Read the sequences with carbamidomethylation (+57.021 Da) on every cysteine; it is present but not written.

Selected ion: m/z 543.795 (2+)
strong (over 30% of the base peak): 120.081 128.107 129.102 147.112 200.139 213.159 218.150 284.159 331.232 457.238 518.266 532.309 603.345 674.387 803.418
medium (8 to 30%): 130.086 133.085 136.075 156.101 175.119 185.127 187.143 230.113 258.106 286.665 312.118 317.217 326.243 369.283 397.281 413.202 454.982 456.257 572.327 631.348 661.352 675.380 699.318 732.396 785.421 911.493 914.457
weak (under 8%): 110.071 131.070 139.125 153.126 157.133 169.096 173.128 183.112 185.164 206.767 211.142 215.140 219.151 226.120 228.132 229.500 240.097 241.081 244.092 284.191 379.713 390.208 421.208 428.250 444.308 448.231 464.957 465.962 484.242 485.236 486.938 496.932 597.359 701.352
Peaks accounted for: [(128.107, "a(1)+"), (129.102, "y(1)-H2O+"), (130.086, "y(1)-NH3+"), (147.112, "y(1)+"), (156.101, "b(1)+"), (230.113, "internal AAS"), (240.097, "internal QE-H2O"), (258.106, "internal QE"), (284.159, "b(2)+"), (317.217, "y(3)+"), (413.202, "b(3)+"), (428.250, "y(4)-NH3+"), (457.238, "y(9)-H2O++"), (484.242, "b(4)+"), (532.309, "y(5)+"), (603.345, "y(6)+"), (674.387, "y(7)+"), (785.421, "y(8)-H2O+"), (803.418, "y(8)+"), (914.457, "y(9)-NH3+")]
Sequences that fit: {"[+42.0106]-IQEAASQGLK": "90%"}
Modifications: acetylation on the N-terminus; Share of listed intensity explained: 53%; Cleavages seen: 7 of 9; Neutral mass: 1085.575 Da; Residues the ladder does not order: S6-Q7, G8-L9

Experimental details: Species of origin: Homo sapiens. Digest: trypsin. MS2 fragmentation method: HCD.